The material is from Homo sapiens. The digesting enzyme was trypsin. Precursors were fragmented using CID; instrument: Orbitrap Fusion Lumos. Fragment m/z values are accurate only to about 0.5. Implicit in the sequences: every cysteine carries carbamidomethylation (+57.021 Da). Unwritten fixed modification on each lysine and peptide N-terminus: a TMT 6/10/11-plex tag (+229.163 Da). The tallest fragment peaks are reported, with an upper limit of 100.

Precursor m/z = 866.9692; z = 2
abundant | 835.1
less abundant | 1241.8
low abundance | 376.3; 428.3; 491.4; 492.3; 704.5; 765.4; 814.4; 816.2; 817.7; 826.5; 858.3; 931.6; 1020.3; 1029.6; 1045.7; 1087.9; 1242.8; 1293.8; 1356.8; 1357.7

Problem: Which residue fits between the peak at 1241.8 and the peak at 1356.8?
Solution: The gap amounts to 115.0; the matching residue is aspartate (D) at residue mass 115.0.

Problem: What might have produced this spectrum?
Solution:
1. M(+15.99)DPVNNINVDK	99%

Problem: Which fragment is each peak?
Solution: 376.3 y1 | 491.4 y2 | 492.3 b2 | 704.5 y4 | 931.6 y6 | 1029.6 b7 | 1045.7 y7 | 1241.8 y9 | 1356.8 y10 | 1357.7 b10

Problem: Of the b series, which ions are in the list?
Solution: b2, b7 and b10.